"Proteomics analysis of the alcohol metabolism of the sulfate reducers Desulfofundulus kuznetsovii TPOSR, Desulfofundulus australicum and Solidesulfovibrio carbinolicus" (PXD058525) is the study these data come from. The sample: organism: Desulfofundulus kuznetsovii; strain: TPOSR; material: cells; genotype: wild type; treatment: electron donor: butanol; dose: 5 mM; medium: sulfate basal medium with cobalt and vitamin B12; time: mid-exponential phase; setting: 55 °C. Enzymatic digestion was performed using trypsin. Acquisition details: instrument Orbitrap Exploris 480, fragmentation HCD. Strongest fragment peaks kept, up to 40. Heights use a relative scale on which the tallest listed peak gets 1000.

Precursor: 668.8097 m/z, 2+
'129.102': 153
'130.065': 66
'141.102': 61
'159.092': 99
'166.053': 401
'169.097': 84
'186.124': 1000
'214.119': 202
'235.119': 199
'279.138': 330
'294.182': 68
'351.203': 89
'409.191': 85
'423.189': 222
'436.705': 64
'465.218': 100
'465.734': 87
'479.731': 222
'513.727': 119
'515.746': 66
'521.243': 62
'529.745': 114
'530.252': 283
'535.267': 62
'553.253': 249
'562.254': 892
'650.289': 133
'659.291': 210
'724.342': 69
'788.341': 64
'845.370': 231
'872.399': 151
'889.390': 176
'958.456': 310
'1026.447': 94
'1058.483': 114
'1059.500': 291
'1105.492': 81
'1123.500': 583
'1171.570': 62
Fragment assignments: [(166.053, "y1 +M(ox)"), (279.138, "y2 +L"), (465.218, "y3 +W"), (788.341, "y6 +GHE"), (889.390, "y7 +T"), (1026.447, "y8 +H"), (513.727, "y8++"), (1123.500, "y9 +P"), (562.254, "y9++"), (214.119, "b2 +NV"), (872.399, "b8"), (436.705, "b8++"), (1058.483, "b9 +W"), (529.745, "b9++"), (1171.570, "b10 +L"), (724.342, "y6-CH4SO"), (1059.500, "y9-CH4SO"), (1105.492, "y9-H2O"), (530.252, "y9-CH4SO++"), (553.253, "y9-H2O++"), (186.124, "a2"), (235.119, "internal PH"), (659.291, "internal PHTGHE"), (159.092, "immonium W")]
Best match: NVPHTGHEWLM(ox) 99%
Mods: oxidation on M11
Molecular formula: C59H85N17O17S
Calculated mass: 1335.6030 Da
Precursor error: +1.4 ppm
Intensity explained: 75%
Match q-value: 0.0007
Precursor neutral mass: 1335.605 Da
Specificity: one end was not made by the enzyme